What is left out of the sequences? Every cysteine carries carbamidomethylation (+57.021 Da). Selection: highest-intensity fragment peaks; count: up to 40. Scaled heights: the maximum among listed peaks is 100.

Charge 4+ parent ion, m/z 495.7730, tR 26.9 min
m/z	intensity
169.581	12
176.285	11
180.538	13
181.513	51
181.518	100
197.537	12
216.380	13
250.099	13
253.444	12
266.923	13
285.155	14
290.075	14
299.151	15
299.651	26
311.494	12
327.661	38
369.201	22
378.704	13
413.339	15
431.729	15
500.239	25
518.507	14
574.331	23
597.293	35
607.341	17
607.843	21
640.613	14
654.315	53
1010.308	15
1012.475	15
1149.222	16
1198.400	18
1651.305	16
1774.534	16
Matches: {"IKDAQLKSELSIGPMGHR": 0.90}
Modified residues: none
Elemental formula: C85H146N26O26S
Error: +0.3 ppm
Share of listed intensity explained: 31%
Measured neutral mass: 1979.063 Da
Stretches of unproven order: I1-S11, G16-R18
Interpreted peaks: 299.15 = y5^2; 327.66 = y6^2; 369.20 = y3; 500.24 = y4; 597.29 = y5; 607.34 = b11^2; 607.84 = b11^2 M+1; 654.32 = y6

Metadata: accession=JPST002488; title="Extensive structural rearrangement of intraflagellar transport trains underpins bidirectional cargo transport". In terms of species, the sample is from Chlamydomonas reinhardtii. Digestion protease: trypsin. The peptides were measured on Orbitrap Eclipse.